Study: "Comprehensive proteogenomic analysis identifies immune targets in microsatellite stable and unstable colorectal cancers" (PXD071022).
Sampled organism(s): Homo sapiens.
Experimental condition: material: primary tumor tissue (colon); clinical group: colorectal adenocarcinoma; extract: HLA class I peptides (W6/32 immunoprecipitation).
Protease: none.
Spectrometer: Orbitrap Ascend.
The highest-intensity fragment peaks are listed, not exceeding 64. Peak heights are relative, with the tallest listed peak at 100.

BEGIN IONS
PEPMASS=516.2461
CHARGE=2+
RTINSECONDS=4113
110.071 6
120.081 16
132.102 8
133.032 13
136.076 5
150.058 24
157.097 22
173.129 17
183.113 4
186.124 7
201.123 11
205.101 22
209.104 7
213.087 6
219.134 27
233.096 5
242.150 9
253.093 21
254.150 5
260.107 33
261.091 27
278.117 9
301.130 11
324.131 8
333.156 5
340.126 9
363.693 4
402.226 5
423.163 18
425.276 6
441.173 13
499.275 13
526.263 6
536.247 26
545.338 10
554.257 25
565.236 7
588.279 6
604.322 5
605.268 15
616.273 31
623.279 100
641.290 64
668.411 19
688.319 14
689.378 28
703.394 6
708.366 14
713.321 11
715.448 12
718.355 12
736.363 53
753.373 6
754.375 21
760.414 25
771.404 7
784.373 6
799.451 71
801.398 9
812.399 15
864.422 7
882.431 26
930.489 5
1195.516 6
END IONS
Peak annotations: b_6-H2O 623.28; b_6 641.29; b_7-H2O 736.36; y_2-H2O 260.11; y_2-NH3 261.09; b_5-H2O 536.25; b_8 882.43; b_5 554.26; y_1 150.06; b_2 253.09; b_7 754.38; b_4-H2O 423.16; int(IS-CO) 173.13; b_4 441.17; int(IS) 201.12; y_2 278.12; b_3 340.13; int(LQ) 242.15; b_8-H2O 864.42; a_5 526.26; imm H 110.07; int(IS-H2O) 183.11
Sequence: DHSTISLQM - 99%
Modifications: none
Calculated mass: 1030.4753 Da
Precursor mass error: +2.2 ppm
Intensity explained: 50%
Backbone bonds with an ion: 7 of 8
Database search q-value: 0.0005
Protein match: Calponin-2 (CNN2, Q99439)
Position in protein: 202-210
Organism: Homo sapiens
Precursor neutral mass: 1030.478 Da